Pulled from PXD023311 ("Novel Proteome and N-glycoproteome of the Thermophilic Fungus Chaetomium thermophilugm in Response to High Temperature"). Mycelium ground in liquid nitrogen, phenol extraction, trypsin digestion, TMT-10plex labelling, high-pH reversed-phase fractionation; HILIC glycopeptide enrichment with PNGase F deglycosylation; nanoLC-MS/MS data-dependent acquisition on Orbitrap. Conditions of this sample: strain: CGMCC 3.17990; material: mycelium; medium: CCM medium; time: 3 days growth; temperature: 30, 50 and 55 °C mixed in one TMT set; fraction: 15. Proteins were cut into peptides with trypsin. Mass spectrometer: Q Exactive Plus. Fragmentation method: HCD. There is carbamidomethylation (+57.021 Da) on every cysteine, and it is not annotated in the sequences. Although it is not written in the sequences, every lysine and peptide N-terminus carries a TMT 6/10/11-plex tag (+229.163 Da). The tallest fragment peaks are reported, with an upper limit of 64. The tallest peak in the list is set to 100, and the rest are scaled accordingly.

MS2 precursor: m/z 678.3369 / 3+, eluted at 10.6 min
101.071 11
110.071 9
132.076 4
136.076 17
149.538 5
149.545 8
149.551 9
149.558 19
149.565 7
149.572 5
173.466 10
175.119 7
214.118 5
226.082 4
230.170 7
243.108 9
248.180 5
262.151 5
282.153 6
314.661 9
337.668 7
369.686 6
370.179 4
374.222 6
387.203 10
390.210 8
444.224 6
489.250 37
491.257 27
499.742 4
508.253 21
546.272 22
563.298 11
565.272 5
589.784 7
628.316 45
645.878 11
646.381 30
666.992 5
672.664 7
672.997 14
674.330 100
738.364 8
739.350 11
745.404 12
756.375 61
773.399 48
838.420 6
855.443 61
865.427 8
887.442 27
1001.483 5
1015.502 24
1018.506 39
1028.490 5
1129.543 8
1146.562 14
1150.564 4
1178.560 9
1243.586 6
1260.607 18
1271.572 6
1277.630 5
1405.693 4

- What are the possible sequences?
  #1 GSN(+0.98)GQVNQYVQHTQSR [firm]

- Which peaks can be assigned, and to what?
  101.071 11 immonium Q
110.071 9 immonium H
132.076 4 unassigned
136.076 17 immonium Y
149.538 5 unassigned
149.545 8 unassigned
149.551 9 unassigned
149.558 19 unassigned
149.565 7 unassigned
149.572 5 unassigned
173.466 10 unassigned
175.119 7 y1
214.118 5 internal VN
226.082 4 unassigned
230.170 7 intact tag
243.108 9 internal NQ
248.180 5 unassigned
262.151 5 y2
282.153 6 unassigned
314.661 9 y5^2
337.668 7 unassigned
369.686 6 y6-18^2
370.179 4 y6-17^2
374.222 6 b2
387.203 10 unassigned
390.210 8 y3
444.224 6 unassigned
489.250 37 b3
491.257 27 y4
499.742 4 unassigned
508.253 21 unassigned
546.272 22 b4
563.298 11 unassigned
565.272 5 y9-17^2
589.784 7 unassigned
628.316 45 y5
645.878 11 unassigned
646.381 30 unassigned
666.992 5 unassigned
672.664 7 p-17^3
672.997 14 p-17^3 iso1
674.330 100 b5
738.364 8 y6-18
739.350 11 y6-17
745.404 12 a6
756.375 61 y6
773.399 48 b6
838.420 6 y7-17
855.443 61 y7
865.427 8 unassigned
887.442 27 b7
1001.483 5 y8-17
1015.502 24 b8
1018.506 39 y8
1028.490 5 unassigned
1129.543 8 y9-17
1146.562 14 y9
1150.564 4 a9
1178.560 9 b9
1243.586 6 y10-17
1260.607 18 y10
1271.572 6 unassigned
1277.630 5 b10
1405.693 4 b11